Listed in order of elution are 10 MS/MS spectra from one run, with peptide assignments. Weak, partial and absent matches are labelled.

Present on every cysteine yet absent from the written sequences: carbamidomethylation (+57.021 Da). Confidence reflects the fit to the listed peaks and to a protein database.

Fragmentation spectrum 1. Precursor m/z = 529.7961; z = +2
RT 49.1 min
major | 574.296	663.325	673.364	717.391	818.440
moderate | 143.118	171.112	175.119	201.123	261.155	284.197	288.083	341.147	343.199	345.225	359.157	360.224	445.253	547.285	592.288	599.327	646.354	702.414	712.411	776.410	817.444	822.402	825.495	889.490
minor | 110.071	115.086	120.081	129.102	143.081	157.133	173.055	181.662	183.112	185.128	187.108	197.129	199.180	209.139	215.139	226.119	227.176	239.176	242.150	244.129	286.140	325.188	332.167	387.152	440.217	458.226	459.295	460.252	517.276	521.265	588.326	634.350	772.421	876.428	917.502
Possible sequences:
1. AGLDGSVVVNK [0.90]
Molecular formula: C45H79N13O16 | Precursor mass error: +0.8 ppm | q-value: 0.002 | Protein's organism: Mycobacterium tuberculosis
Peaks accounted for:
  129.10 y1-H2O
  242.15 b3
  244.13 y2-NH3
  261.16 y2
  343.20 y3-NH3
  360.22 y3
  459.30 y4
  702.41 y7
  817.44 y8

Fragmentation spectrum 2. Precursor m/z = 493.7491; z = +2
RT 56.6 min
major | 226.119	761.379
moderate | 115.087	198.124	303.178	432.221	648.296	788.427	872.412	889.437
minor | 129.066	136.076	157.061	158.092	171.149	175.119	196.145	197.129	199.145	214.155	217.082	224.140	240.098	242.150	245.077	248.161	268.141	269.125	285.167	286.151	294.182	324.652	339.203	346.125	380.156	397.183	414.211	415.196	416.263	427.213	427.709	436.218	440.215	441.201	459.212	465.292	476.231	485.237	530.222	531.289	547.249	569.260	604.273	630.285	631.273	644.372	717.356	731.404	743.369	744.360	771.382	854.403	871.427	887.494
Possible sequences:
1. PQLTDEQR [0.99]
Molecular formula: C40H67N13O16 | Precursor mass error: +0.8 ppm | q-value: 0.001 | Protein's organism: Mycobacterium tuberculosis
Peaks accounted for:
  158.09 y1-NH3
  175.12 y1
  198.12 a2
  214.16 internal QL-CO
  217.08 internal TD
  226.12 b2
  242.15 internal QL
  245.08 internal DE
  285.17 y2-H2O
  286.15 y2-NH3
  303.18 y2
  324.65 y5++
  339.20 b3
  346.13 internal TDE
  414.21 y3-H2O
  415.20 y3-NH3
  432.22 y3
  436.22 y7-H2O++
  459.21 internal LTDE
  485.24 precursor-NH3++
  530.22 y4-NH3
  547.25 y4
  630.29 y5-H2O
  631.27 y5-NH3
  648.30 y5
  743.37 y6-H2O
  744.36 y6-NH3
  761.38 y6
  871.43 y7-H2O
  872.41 y7-NH3
  889.44 y7

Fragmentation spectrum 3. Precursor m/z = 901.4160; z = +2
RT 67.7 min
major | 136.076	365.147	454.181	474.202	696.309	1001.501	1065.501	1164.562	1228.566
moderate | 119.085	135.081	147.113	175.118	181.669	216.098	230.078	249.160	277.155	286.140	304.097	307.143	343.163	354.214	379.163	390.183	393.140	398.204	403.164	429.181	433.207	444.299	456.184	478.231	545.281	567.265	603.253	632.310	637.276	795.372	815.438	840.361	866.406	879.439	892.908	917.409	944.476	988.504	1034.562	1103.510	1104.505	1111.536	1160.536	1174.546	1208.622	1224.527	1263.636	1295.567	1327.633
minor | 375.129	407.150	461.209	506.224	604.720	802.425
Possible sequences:
1. VADGMVYGEGSSGM[Oxidation]GVLR with an M+1 precursor [0.90]
Molecular formula: C74H121N21O27S2 | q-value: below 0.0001 | Protein's organism: Mycobacterium tuberculosis
Peaks accounted for:
  136.08 immonium Y
  175.12 y1
  286.14 b3
  304.10 internal DGM
  343.16 b4
  403.16 internal DGMV
  444.30 y4
  474.20 b5
  815.44 y9-CH4SO
  879.44 y9
  944.48 y10-CH4SO
  1001.50 y11-CH4SO
  1065.50 y11
  1164.56 y12-CH4SO
  1228.57 y12
  1263.64 y13-CH4SO
  1327.63 y13

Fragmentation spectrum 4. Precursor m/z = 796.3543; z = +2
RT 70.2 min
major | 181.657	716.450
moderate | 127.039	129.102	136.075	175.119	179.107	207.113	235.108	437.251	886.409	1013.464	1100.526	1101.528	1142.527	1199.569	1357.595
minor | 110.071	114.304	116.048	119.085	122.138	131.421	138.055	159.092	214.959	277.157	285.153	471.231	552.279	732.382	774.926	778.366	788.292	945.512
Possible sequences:
1. YAASGEQDAFDYVR [0.90]
Molecular formula: C70H98N18O25 | Precursor mass error: -0.6 ppm | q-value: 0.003 | Protein's organism: Mycobacterium tuberculosis
Peaks accounted for:
  136.08 immonium Y
  175.12 y1
  207.11 a2
  235.11 b2
  437.25 y3
  552.28 y4
  1013.46 y8
  1357.60 y12

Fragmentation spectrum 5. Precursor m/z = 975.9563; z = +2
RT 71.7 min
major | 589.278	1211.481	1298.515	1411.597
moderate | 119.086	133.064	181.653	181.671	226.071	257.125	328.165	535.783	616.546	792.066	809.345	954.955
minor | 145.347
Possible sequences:
1. VAQQLLSGSEEDETAW[Dioxidation]R [0.35]
Peaks accounted for:
  257.13 internal QQ
  809.35 y6
  1211.48 y10
  1298.52 y11
  1411.60 y12

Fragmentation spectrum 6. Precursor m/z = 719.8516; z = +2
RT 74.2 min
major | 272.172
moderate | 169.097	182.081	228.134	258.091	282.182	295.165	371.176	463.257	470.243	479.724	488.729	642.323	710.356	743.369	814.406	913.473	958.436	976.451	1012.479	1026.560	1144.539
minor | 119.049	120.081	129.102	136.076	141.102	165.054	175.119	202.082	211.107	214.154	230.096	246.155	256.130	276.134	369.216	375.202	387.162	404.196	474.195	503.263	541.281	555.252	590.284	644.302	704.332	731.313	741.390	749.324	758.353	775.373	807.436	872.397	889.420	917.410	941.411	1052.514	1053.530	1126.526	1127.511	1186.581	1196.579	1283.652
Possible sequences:
1. VQFQSGGANSPALY [0.99]
Molecular formula: C64H95N17O21 | Precursor mass error: -0.1 ppm | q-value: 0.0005 | Protein's organism: Mycobacterium tuberculosis
Peaks accounted for:
  120.08 immonium F
  136.08 immonium Y
  182.08 y1
  202.08 internal SGG
  211.11 b2-NH3
  228.13 b2
  256.13 internal SPA
  282.18 internal PAL
  295.17 y2
  369.22 internal SPAL
  375.20 b3
  404.20 internal QFQ
  463.26 y4
  503.26 b4
  704.33 b7
  758.35 b8-NH3
  775.37 b8
  872.40 b9-NH3
  889.42 b9
  958.44 b10-H2O
  976.45 b10
  1126.53 b12-H2O
  1127.51 b12-NH3
  1144.54 b12

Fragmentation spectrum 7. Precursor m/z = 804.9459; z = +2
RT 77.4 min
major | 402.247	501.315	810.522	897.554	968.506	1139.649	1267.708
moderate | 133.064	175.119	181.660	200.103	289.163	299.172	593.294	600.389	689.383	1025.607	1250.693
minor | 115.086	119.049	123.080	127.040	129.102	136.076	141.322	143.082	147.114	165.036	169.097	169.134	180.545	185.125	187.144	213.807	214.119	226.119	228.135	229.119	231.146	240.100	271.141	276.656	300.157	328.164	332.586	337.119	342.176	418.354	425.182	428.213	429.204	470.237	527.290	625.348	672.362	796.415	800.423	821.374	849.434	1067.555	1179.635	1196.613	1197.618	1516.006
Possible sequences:
1. AAAQQNQSPLVVLGGR [0.99]
Molecular formula: C68H117N23O22 | Precursor mass error: +1.8 ppm | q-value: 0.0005 | Protein's organism: Mycobacterium tuberculosis
Peaks accounted for:
  115.09 a2
  143.08 b2
  175.12 y1
  200.10 internal AQ
  214.12 b3
  228.14 internal LGG
  271.14 internal AAQ
  289.16 y3
  328.16 internal AQQ
  342.18 b4
  402.25 y4
  470.24 b5
  501.32 y5
  600.39 y6
  689.38 y13-H2O++
  810.52 y8
  897.55 y9
  1025.61 y10
  1139.65 y11
  1250.69 y12-NH3
  1267.71 y12

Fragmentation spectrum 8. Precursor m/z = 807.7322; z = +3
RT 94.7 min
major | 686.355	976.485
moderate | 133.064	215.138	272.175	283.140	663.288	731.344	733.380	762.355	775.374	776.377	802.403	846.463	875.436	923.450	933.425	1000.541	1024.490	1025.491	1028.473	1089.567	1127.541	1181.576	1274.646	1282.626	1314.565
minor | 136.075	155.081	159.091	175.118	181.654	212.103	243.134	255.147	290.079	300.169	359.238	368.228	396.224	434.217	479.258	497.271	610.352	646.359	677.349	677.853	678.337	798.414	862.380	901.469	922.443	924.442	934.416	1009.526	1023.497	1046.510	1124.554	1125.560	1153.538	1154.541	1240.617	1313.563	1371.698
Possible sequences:
1. VTQTVTSVNEPFAIAMGNAEANR with an M+1 precursor [0.35]
2. VTQTVTSVN[Deamidated]EPFAIAMGNAEANR [0.20]
3. ITDPSSPAANDTRTSDFSGTKPR [0.10]
Peaks accounted for (best match):
  175.12 y1
  731.34 y7
  862.38 y8
  933.43 y9
  1046.51 y10

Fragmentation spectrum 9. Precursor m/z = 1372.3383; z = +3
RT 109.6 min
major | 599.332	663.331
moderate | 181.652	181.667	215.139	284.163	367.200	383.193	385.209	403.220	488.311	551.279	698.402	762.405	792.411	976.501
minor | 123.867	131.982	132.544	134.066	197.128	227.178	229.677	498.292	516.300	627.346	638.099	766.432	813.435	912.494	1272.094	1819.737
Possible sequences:
1. LTSTLFEPVDAVSVPLHTNGATLSIGGDDDDVDVPPFM[Oxidation]R with an M+1 precursor [0.55]
Peaks accounted for:
  197.13 b2-H2O
  215.14 b2
  284.16 b3-H2O
  383.19 internal PVDA
  385.21 b4-H2O
  403.22 b4
  488.31 a5
  498.29 b5-H2O
  516.30 b5
  599.33 y5-CH4SO
  663.33 y5
  698.40 y6-CH4SO
  762.41 y6
  792.41 b7
  912.49 y8-CH4SO
  976.50 y8

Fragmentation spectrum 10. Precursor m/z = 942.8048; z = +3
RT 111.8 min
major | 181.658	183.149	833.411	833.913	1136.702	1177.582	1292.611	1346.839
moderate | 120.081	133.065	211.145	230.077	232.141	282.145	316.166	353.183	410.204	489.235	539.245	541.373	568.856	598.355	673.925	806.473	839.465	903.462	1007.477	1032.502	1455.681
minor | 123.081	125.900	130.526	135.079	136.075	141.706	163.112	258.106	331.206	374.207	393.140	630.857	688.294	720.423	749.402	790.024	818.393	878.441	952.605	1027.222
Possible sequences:
1. DNYVNVSDITPTVYDLLGM[Oxidation]TPPGTVK with an M+1 precursor [0.60]
Peaks accounted for:
  136.08 immonium Y
  230.08 b2
  393.14 b3
  598.36 y6
  688.29 b6-NH3
  839.47 y9-CH4SO
  903.46 y9

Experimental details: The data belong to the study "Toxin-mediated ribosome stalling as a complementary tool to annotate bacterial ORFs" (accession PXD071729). The analysed material came from Mycobacterium tuberculosis H37Rv. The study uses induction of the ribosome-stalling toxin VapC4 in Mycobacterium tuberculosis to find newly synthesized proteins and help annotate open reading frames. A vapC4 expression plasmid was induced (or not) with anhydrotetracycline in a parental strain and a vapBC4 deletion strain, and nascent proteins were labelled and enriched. Cleavage enzyme: trypsin. The peptides were measured on Orbitrap Eclipse.